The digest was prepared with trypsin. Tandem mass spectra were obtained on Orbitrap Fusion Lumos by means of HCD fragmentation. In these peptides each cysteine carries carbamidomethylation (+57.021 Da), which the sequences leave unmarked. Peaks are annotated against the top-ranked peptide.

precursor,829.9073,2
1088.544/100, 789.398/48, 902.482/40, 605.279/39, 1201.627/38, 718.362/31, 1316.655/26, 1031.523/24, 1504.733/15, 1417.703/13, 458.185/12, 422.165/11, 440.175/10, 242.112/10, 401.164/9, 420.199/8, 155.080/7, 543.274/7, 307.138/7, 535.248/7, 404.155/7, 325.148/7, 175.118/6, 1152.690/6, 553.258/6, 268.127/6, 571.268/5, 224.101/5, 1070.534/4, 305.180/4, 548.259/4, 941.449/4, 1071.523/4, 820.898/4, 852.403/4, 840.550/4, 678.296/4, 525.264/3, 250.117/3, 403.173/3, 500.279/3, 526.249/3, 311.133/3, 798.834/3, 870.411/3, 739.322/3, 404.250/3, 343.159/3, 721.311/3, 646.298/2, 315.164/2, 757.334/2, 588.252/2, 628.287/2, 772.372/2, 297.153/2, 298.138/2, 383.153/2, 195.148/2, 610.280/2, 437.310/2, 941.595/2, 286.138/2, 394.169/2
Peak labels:
y1: 175.118
y3: 420.199
y4: 548.259
y5: 605.279
y6: 718.362
y7: 789.398
y8: 902.482
y9: 1031.523
y10: 1088.544
y11: 1201.627
y12: 1316.655
y13: 1417.703
y14: 1504.733
b2: 155.080
b3: 242.112
b4: 343.159
b5: 458.185
b6: 571.268
b7: 628.287
b8: 757.334
b9: 870.411
b10: 941.449
y3-NH3: 403.173
y5-NH3: 588.252
y7-NH3: 772.372
y10-H2O: 1070.534
y10-NH3: 1071.523
b3-H2O: 224.101
b4-H2O: 325.148
b5-H2O: 440.175
b6-H2O: 553.258
b7-H2O: 610.280
b8-H2O: 739.322
b9-H2O: 852.403
a4: 315.164
a6: 543.274
parent-H2O 2+: 820.898
int. PST-H2O: 268.127
int. PST: 286.138
int. PSTD: 401.164
Top hit: GPSTDLGELALGQNMR
Probability correct: 0.99
Other possibilities: n/a
Chemical formula: C68H115N21O25S | Monoisotopic mass: 1657.8094 Da | Error: -5.6 ppm | Intensity explained: 85% | Bond coverage: 13 of 15 | Cleavage: one end was not made by the enzyme